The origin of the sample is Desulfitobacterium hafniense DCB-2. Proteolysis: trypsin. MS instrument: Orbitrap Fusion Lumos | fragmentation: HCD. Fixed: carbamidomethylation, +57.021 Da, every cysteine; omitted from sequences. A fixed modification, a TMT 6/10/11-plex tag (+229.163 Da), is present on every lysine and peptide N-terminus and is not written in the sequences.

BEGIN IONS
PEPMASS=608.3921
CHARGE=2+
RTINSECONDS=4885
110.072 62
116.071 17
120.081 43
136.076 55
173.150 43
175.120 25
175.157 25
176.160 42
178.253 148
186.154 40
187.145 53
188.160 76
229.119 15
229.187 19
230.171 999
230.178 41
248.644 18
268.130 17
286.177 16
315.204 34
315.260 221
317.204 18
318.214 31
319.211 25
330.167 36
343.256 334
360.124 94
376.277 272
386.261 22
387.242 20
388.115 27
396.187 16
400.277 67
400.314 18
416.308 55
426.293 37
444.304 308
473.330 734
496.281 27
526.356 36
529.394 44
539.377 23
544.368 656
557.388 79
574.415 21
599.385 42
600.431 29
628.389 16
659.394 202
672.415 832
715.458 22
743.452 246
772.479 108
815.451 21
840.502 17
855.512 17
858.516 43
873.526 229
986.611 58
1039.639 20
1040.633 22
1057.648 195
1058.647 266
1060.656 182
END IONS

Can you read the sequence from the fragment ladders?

From precursor m/z 608.3921 and charge 2+, the neutral mass comes to 1214.770 Da.

Starting from water plus a proton (19.018), the y series reads from the C-terminus:
y1 376.277: +357.259 = K(+229.16)
y2 473.330: +97.053 = P
y3 544.368: +71.038 = A
y4 659.394: +115.026 = D
y5 772.479: +113.085 = L/I
y6 873.526: +101.047 = T
Whole peptide (MH+) minus the last y ion: 342.25 = L/I with the terminal +229.16

The b ladder begins at 1.007 (a proton) and is read from the N-terminus:
b1 343.256: +342.249 = L/I with the terminal +229.16
b2 444.304: +101.048 = T
b3 557.388: +113.084 = L/I
b4 672.415: +115.027 = D
b5 743.452: +71.037 = A
b6 840.502: +97.050 = P
From: last b ion; to: whole peptide (MH+ - H2O); difference: 357.26 = K(+229.16)

The sequence assigned to this spectrum is LTIDAPK, and its computed mass is 1214.764 Da. The masses do not tell L from I, so that choice is not read from the ladders.

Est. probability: 0.99
Peak labels: 229.119 int ID, 230.171 cleaved tag, 315.260 a1, 330.167 int TID, 343.256 b1, 376.277 y1, 416.308 a2, 426.293 b2-18, 444.304 b2, 473.330 y2, 526.356 y3-18, 529.394 a3, 539.377 b3-18, 544.368 y3, 557.388 b3, 599.385 parent-18^2, 659.394 y4, 672.415 b4, 715.458 a5, 743.452 b5, 772.479 y5, 840.502 b6, 855.512 y6-18, 873.526 y6